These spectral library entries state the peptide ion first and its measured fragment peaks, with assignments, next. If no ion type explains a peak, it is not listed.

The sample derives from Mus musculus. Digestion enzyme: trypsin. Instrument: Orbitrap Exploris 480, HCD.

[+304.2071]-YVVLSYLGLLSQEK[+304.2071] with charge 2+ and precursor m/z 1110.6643
> 101.072;94 "immonium Q"
> 102.056;90 "immonium E"
> 136.076;187 "immonium Y"
> 305.215;554 "cleaved tag"
> 440.284;263 "a(1)"
> 451.321;999 "y(1)"
> 468.279;980 "b(1)"
> 539.353;157 "a(2)"
> 567.348;906 "b(2)"
> 580.365;247 "y(2)"
> 666.417;831 "b(3)"
> 708.424;134 "y(3)"
> 779.502;488 "b(4)"
> 795.457;454 "y(4)"
> 848.524;250 "b(5)-18"
> 866.535;341 "b(5)"
> 908.541;233 "y(5)"
> 1001.605;90 "a(6)"
> 1011.588;274 "b(6)-18"
> 1021.623;98 "y(6)"
> 1029.598;135 "b(6)"
> 1078.647;302 "y(7)"
> 1142.682;176 "b(7)"
> 1191.731;120 "y(8)"
> 1199.705;203 "b(8)"
> 1312.789;102 "b(9)"
> 1441.826;138 "y(10)"
Est. probability: 99%

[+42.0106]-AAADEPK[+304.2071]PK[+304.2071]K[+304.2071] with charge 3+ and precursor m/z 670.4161
> 185.093;999 "b(2)"
> 256.130;389 "b(3)"
> 258.109;749 "AAD internal"
> 305.215;783 "cleaved tag"
> 371.158;250 "b(4)"
> 451.321;912 "y(1)"
> 490.843;443 "y(3)^2"
> 659.408;202 "EPK[+304.2071] internal"
> 755.522;368 "y(5)^2"
> 980.680;685 "y(3)"
> 1029.559;314 "b(7)"
Est. probability: 99%

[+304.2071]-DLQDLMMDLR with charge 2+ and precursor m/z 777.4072
> 104.054;158 "immonium M"
> 112.088;32 "immonium R-17"
> 158.093;54 "y(1)-17"
> 175.120;275 "y(1)"
> 271.177;72 "y(2)-17"
> 288.204;999 "y(2)"
> 305.215;62 "cleaved tag"
> 357.178;51 "LQD internal"
> 420.242;136 "b(1)"
> 488.219;33 "QDLM internal"
> 533.328;44 "b(2)"
> 889.499;80 "b(5)"
> 1020.538;50 "b(6)"
> 1134.569;241 "y(9)"
> 1266.608;66 "b(8)"
Est. probability: 99%

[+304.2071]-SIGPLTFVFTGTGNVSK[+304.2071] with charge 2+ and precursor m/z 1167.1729
> 120.081;240 "immonium F"
> 305.215;542 "cleaved tag"
> 392.247;768 "b(1)"
> 451.321;999 "y(1)"
> 477.337;143 "a(2)"
> 505.332;445 "b(2)"
> 538.354;444 "y(2)"
> 562.354;408 "b(3)"
> 637.423;159 "y(3)"
> 744.499;201 "a(5)"
> 772.492;310 "b(5)"
> 808.488;215 "y(5)"
> 855.531;131 "b(6)-18"
> 873.542;269 "b(6)"
> 966.559;249 "y(7)"
> 1002.599;125 "b(7)-18"
> 1020.609;313 "b(7)"
> 1067.606;187 "y(8)"
> 1119.677;357 "b(8)"
> 1214.674;245 "y(9)"
> 1313.741;129 "y(10)"
Est. probability: 99%